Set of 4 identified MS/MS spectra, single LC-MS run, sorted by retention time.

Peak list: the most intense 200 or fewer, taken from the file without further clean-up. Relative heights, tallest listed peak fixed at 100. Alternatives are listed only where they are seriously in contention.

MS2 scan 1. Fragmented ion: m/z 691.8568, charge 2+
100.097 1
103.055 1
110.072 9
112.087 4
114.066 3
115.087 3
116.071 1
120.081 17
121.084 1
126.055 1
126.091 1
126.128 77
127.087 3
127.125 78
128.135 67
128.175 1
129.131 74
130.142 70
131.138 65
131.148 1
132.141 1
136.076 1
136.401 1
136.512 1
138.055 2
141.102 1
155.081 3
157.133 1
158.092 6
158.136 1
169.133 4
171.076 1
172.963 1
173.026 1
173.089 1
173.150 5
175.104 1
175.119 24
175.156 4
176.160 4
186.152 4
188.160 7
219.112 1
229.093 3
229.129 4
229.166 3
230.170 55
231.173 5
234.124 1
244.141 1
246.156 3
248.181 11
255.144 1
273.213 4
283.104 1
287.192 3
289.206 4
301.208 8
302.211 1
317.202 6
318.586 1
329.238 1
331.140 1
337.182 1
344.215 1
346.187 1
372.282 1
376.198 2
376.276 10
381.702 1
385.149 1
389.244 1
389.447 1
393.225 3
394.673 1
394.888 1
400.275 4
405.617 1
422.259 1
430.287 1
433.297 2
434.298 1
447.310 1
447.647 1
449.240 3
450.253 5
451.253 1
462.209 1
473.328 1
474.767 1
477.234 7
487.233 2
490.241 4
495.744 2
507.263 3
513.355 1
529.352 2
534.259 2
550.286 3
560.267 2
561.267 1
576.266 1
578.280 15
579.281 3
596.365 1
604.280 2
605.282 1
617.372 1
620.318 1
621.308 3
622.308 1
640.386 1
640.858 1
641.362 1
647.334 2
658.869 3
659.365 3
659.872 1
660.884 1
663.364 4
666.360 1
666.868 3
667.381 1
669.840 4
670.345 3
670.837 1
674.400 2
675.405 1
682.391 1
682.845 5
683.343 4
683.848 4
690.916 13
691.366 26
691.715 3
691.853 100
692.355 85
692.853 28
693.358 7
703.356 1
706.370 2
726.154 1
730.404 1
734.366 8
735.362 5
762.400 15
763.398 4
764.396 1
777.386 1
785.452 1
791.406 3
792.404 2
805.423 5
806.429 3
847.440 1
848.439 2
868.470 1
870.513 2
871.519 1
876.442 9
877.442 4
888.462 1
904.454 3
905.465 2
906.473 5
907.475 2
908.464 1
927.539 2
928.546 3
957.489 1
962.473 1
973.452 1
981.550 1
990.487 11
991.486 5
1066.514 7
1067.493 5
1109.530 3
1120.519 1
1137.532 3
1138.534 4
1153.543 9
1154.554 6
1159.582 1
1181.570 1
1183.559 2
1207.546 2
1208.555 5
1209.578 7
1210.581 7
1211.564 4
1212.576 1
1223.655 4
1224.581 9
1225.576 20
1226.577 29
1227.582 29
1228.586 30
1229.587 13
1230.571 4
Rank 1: (+229.16)-SC(+57.02)TLANNFAR
Reliability: high, 99%
Theoretical neutral mass: 1381.6975 Da
Species: Homo sapiens
Peak labels: p++ (691.853), p++ isotope (692.355), reporter (127.125), reporter (126.128), reporter (129.131), reporter (130.142), reporter (128.135), reporter (131.138), whole tag (230.170), p++ 2nd isotope (692.853), y1 (175.119), Imm-F (120.081), b3 (578.280), b5 (762.400), b7 (990.487), b6 (876.442), p++ 3rd isotope (693.358), b2 (477.234), y9 (1066.514), b1 (317.202), y1-NH3 (158.092), b7 isotope (991.486), y8 (906.473), p-H2O++ (682.845), y7 (805.423), whole tag isotope (231.173), b6 isotope (877.442), p-H2O++ isotope (683.343), b5 isotope (763.398), y4-NH3 (490.241), y2-NH3 (229.129), Imm-R-NH3 (112.087), a1 (289.206), p-H2O++ 2nd isotope (683.848), y5 (621.308), a3 (550.286), y4 (507.263), a2 (449.240), y2 (246.156), b3 isotope (579.281), y3 (393.225), y7 isotope (806.429), y3-NH3 (376.198), b3-H2O (560.267), y5-NH3 (604.280), y8 isotope (907.475), b7-NH3 (973.452), Imm-F isotope (121.084), b5 2nd isotope (764.396), reporter isotope (132.141), y8-H2O (888.462), b8-NH3 (1120.519), reporter (131.148), y5 isotope (622.308), b3-H2O isotope (561.267), y5-NH3 isotope (605.282)

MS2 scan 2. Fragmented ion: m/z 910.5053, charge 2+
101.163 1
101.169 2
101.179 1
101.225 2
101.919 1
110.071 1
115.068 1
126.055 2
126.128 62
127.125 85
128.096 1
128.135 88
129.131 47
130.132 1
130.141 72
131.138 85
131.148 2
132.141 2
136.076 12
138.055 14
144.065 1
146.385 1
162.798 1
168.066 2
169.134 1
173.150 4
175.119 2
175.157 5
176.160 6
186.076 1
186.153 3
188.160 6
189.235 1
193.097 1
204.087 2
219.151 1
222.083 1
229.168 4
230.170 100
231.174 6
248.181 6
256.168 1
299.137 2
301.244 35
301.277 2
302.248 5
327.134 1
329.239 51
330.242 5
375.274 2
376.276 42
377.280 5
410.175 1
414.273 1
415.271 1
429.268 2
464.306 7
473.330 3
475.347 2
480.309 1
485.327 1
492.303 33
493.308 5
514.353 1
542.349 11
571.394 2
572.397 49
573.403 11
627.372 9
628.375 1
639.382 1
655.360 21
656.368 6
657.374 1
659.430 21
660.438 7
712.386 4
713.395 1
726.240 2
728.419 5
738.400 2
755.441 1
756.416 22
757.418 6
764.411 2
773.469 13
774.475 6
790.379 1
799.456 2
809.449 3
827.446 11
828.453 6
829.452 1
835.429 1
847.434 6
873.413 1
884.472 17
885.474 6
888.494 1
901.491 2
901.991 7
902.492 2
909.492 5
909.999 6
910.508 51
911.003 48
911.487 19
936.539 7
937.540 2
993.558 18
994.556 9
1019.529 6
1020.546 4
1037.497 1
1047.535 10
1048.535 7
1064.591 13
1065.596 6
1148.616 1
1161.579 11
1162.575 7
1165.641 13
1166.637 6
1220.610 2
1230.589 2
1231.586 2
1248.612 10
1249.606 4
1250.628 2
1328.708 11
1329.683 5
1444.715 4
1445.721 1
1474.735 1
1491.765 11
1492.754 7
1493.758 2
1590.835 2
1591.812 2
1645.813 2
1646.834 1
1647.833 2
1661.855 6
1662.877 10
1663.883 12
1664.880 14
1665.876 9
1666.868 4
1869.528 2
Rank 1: (+229.16)-VYYTAGYNSPVK(+229.16)
Reliability: high, 99%
Theoretical neutral mass: 1818.9922 Da
Species: Homo sapiens
Peak labels: whole tag (230.170), reporter (128.135), reporter (127.125), reporter (131.138), reporter (130.141), reporter (126.128), b1 (329.239), p++ (910.508), y3 (572.397), p++ isotope (911.003), reporter (129.131), y1 (376.276), a1 (301.244), b2 (492.303), b4 (756.416), y4 (659.430), b3 (655.360), y7 (993.558), b6 (884.472), y5 (773.469), y9 (1165.641), y8 (1064.591), Imm-Y (136.076), y3 isotope (573.403), y11 (1491.765), y10 (1328.708), b8 (1161.579), b5 (827.446), b7 (1047.535), b9 (1248.612), y7 isotope (994.556), a3 (627.372), b8 isotope (1162.575), y4 isotope (660.438), p-NH3++ (901.991), a2 (464.306), b7 isotope (1048.535), y6 (936.539), b4 isotope (757.418), whole tag isotope (231.174), b6 isotope (885.474), y9 isotope (1166.637), b5 isotope (828.453), y8 isotope (1065.596), b3 isotope (656.368), y5 isotope (774.475), b2 isotope (493.308), b1 isotope (330.242), a4 (728.419), y1 isotope (377.280), a1 isotope (302.248), b11 (1444.715), b9 isotope (1249.606), b5-H2O (809.449), p-NH3++ isotope (902.492), a5 (799.456), a9 (1220.610), b9-NH3 (1231.586), b4-H2O (738.400), p-H2O++ (901.491), b9-H2O (1230.589), y6 isotope (937.540), y2 (475.347), internal-NSP (299.137), reporter (131.148), reporter isotope (132.141), b11 isotope (1445.721), y11-NH3 (1474.735), reporter (130.132), internal-YY (327.134), y9-NH3 (1148.616), a3 isotope (628.375), b3 2nd isotope (657.374), b5 2nd isotope (829.452)

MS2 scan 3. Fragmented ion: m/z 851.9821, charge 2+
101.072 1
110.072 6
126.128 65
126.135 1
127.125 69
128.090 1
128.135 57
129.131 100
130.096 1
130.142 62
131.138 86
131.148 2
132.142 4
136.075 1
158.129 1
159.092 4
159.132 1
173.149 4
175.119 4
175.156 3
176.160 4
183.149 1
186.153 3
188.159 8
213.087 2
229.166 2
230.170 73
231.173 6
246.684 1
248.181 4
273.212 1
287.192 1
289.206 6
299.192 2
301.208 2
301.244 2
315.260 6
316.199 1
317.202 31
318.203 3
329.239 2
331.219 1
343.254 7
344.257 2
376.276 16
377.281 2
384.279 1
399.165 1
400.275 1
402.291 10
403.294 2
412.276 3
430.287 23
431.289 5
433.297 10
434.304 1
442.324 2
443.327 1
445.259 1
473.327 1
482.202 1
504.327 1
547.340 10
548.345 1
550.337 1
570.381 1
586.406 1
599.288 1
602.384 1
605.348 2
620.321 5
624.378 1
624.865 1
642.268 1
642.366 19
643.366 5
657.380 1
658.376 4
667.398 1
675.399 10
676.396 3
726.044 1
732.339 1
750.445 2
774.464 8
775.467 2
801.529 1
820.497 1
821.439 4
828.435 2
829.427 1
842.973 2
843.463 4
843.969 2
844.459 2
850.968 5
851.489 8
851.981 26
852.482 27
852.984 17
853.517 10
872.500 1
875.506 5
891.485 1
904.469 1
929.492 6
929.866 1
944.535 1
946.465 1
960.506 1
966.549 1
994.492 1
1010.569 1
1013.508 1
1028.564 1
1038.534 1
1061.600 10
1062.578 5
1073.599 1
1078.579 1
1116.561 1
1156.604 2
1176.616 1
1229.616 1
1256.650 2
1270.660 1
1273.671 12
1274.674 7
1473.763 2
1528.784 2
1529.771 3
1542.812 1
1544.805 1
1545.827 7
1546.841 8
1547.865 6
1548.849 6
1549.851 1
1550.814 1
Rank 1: (+229.16)-SLPDWTVQNGK(+229.16)
Reliability: high, 99%
Theoretical neutral mass: 1701.9456 Da
Species: Homo sapiens
Peak labels: reporter (129.131), reporter (131.138), whole tag (230.170), reporter (127.125), reporter (126.128), reporter (130.142), reporter (128.135), b1 (317.202), p++ isotope (852.482), p++ (851.981), b2 (430.287), b4 (642.366), p++ 2nd isotope (852.984), y1 (376.276), y9 (1273.671), a2 (402.291), y4 (675.399), y3 (547.340), y2 (433.297), y7 (1061.600), y5 (774.464), y9 isotope (1274.674), b6 (929.492), a1 (289.206), whole tag isotope (231.173), b4 isotope (643.366), b2 isotope (431.289), y6 (875.506), reporter isotope (132.142), Imm-W (159.092), p-NH3++ (843.463), y4-NH3 (658.376), y4 isotope (676.396), b2-H2O (412.276), b1 isotope (318.203), y1 isotope (377.281), p-NH3++ isotope (843.969), internal-PD (213.087), reporter (131.148), b8 (1156.604), y9-NH3 (1256.650), y5 isotope (775.467), p-H2O++ (842.973), a2 isotope (403.294), b5 (828.435), internal-PDW (399.165), b9 (1270.660), y3 isotope (548.345), b7 (1028.564), Imm-Q (101.072), y2 isotope (434.304), y8 (1176.616), reporter (126.135)

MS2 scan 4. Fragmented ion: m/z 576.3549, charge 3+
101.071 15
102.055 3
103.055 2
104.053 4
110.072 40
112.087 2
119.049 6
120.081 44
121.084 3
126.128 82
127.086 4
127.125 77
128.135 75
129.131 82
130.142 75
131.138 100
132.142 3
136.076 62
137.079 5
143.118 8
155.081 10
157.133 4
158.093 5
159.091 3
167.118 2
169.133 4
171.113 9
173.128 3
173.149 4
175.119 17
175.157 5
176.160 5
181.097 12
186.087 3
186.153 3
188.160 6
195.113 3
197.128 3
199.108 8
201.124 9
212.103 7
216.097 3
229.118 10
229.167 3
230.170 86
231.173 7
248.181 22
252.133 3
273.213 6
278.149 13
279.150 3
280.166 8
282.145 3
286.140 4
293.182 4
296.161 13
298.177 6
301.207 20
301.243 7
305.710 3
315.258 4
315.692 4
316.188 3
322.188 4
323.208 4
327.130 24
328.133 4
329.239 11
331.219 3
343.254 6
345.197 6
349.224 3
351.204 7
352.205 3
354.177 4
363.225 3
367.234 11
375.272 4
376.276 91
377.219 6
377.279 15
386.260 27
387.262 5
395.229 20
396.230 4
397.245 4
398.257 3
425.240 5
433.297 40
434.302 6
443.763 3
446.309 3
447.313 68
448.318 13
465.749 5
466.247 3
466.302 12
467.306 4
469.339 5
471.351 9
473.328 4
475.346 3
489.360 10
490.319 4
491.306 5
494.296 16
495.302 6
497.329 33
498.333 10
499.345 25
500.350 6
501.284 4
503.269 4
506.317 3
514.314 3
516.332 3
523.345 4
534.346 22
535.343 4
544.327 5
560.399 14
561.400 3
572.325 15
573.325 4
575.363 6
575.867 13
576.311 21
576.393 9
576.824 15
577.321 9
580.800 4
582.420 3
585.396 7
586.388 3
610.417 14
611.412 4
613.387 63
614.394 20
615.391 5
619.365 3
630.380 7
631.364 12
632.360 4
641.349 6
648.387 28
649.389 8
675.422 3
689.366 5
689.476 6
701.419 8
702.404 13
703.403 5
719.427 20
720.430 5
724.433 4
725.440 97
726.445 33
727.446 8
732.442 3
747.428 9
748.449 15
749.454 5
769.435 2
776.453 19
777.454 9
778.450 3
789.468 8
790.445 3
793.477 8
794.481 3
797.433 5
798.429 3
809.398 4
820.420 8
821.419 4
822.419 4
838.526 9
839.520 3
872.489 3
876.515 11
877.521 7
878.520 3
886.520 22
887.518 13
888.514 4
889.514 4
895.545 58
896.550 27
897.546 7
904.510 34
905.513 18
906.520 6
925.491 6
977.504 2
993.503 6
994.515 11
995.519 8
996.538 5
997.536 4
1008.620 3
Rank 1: (+229.16)-APVIDIGIANTGK(+229.16)
Reliability: high, 99%
Theoretical neutral mass: 1726.0395 Da
Species: Homo sapiens
Peak labels: reporter (131.138), b5 (725.440), y1 (376.276), whole tag (230.170), reporter (129.131), reporter (126.128), reporter (127.125), reporter (130.142), reporter (128.135), b7 (895.545), y2 (433.297), b3 (497.329), b5 isotope (726.445), y4 (648.387), b7 isotope (896.550), y3 (534.346), b1 (301.207), y5 (719.427), y1 isotope (377.279), b4 (610.417), y5-NH3 (702.404), y4-NH3 (631.364), b3 isotope (498.333), b6 (838.526), y4 isotope (649.389), b5 2nd isotope (727.446), y5-H2O (701.419), whole tag isotope (231.173), b7 2nd isotope (897.546), y4-H2O (630.380), y2 isotope (434.302), a1 (273.213), internal-PVID (425.240), y5 isotope (720.430), y5-NH3 isotope (703.403), y4-H2O++ (315.692), internal-DIG (286.140), b2 (398.257), y4-NH3++ (316.188), reporter isotope (132.142), a4 (582.420), y3-H2O (516.332)

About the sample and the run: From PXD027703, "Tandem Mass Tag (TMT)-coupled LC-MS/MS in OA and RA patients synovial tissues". Species: Homo sapiens. Sample conditions: run type: fraction series; material: synovial tissue; mixed groups: rheumatoid arthritis pools and osteoarthritis pools; extract: high pH reversed-phase peptide fraction. Enzymatic digestion was performed using trypsin. The spectra come from Q Exactive, and fragmentation was by HCD.